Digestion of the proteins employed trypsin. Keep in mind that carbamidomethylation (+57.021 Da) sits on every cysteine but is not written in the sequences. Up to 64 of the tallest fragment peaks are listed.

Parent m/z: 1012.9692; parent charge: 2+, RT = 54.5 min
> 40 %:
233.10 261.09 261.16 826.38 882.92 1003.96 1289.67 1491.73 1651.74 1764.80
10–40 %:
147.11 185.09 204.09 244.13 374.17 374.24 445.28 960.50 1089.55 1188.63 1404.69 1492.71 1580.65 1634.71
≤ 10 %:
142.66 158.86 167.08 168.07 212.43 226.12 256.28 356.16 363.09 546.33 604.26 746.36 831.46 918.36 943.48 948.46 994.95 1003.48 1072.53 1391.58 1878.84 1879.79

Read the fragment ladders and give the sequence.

Precursor neutral mass is 2023.924 Da (m/z 1012.9692, charge state 2+).

With water plus a proton (19.018) as the starting point, the y ladder from the C-terminus reads:
y1 147.11: +128.09 = K
y2 261.16: +114.05 = N
y3 374.24: +113.08 = L/I
y4 445.28: +71.04 = A
y5 546.33: +101.05 = T
y7 831.46: +285.13 = tentatively E + R, or V + W, order unknown
y8 960.50: +129.04 = E
y9 1089.55: +129.05 = E
y10 1188.63: +99.08 = V
y11 1289.67: +101.04 = T
y12 1404.69: +115.02 = D
y13 1491.73: +87.04 = S
From the last y ion to the intact peptide (MH+): 533.20 = a gap (residues unknown)

The b ions, taken from the N-terminus, build up from a proton (1.007):
b2 261.09: +260.08 = tentatively E + M, order unknown
b3 374.17: +113.08 = L/I
b ion 1580.65: +1206.48 = a gap (residues unknown)

Between the cleavages of b 374.17 and y 1491.73, by the precursor mass: 160.04 = C(+57.02)

Result: [260.08]LCSDTVEE[285.13]TALNK, incomplete where a mass is shown. L = Leu or Ile.

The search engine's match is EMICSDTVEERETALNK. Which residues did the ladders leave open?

EM accounts for the 260.08 gap (calc. 260.083).
RE accounts for the 285.13 gap (calc. 285.144).
Peptide mass: 2023.919 Da (calculated).

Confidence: high
Matched peaks: 1003.96 precursor-H2O 2+, 261.09 b2, 1651.74 y14, 261.16 y2, 882.92 y15 2+, 1491.73 y13, 1764.80 b15, 826.38 y14 2+, 1289.67 y11, 233.10 a2, 1089.55 y9, 374.24 y3, 374.17 b3, 960.50 y8, 1404.69 y12, 1634.71 y14-NH3, 147.11 y1, 1188.63 y10, 445.28 y4, 244.13 y2-NH3, 1580.65 b13, 1878.84 b16, 546.33 y5, 356.16 b3-H2O, 831.46 y7, 746.36 y13 2+, 948.46 y16 2+, 918.36 b8-H2O, 943.48 y8-NH3, 1072.53 y9-NH3, 363.09 int(CSD)